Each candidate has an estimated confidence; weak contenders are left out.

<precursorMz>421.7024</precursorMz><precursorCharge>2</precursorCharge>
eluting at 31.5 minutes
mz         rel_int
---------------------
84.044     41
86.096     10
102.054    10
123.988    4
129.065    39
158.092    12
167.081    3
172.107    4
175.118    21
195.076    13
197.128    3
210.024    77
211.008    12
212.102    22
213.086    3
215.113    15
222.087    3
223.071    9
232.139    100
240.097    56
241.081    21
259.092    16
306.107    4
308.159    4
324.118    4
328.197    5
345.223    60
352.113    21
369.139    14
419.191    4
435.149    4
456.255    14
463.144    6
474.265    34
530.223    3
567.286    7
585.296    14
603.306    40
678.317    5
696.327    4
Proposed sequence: [-17.0265]-QQEELGR (near certain)
Elemental formula: C34H55N11O14; Mass error: -3.3 ppm; Share of listed intensity explained: 73%; Cleavages seen: 5 of 6; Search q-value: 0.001; Precursor neutral mass: 841.390 Da; Residues the ladder does not order: Q1-Q2
Peak identities: 175.118 [y1]; 232.139 [y2]; 345.223 [y3]; 474.265 [y4]; 603.306 [y5]; 240.097 [b2]; 369.139 [b3]; 158.092 [y1-NH3]; 215.113 [y2-NH3]; 328.197 [y3-NH3]; 456.255 [y4-H2O]; 585.296 [y5-H2O]; 222.087 [b2-H2O]; 223.071 [b2-NH3]; 352.113 [b3-NH3]; 84.044 [a1]; 212.102 [a2]; 241.081 [int. EE-H2O]; 259.092 [int. EE]; 86.096 [imm. L/I]; 102.054 [imm. E]

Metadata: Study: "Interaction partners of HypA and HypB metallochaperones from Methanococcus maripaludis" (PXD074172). The specimen is from Methanococcus maripaludis. Sample details: material: Strep-Tactin affinity-purified protein complexes. Protein digestion was performed with trypsin. Spectrometer: Orbitrap Fusion Lumos.